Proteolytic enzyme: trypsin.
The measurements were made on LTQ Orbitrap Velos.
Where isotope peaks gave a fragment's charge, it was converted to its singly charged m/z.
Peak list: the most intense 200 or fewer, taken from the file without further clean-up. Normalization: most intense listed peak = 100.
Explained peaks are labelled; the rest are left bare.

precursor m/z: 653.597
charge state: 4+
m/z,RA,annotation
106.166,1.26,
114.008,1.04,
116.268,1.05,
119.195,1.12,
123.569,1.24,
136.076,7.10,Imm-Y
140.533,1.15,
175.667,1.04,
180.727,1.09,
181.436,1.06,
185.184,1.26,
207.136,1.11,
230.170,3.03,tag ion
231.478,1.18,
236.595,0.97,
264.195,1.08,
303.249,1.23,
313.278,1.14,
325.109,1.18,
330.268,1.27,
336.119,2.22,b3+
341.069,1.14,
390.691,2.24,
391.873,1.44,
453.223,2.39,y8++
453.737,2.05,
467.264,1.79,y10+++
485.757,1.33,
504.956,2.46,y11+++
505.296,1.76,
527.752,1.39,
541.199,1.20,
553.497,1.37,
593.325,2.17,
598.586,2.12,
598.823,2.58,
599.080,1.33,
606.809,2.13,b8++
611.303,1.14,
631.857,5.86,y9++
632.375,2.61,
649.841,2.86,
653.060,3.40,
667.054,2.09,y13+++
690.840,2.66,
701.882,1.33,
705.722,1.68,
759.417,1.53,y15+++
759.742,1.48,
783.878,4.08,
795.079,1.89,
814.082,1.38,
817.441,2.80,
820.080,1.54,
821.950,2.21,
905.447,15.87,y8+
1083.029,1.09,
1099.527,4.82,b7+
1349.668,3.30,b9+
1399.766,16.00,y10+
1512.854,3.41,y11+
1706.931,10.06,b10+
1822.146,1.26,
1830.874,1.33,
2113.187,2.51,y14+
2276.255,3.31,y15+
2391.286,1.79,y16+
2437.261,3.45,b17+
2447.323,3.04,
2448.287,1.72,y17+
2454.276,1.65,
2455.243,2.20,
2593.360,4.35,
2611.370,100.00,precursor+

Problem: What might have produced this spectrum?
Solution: YGDYNK[TMT6plex]EIHK[TMT6plex]PGYLANDR [almost certain]

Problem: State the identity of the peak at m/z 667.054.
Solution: Identity of m/z 667.054: y13+++ - the last 13 residues (KEIHKPGYLANDR), charge 3+.

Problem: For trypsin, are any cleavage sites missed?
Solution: Number missed: 1, directly after K6.

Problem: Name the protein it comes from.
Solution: Radixin (Rdx, P26043), residues 134 to 151.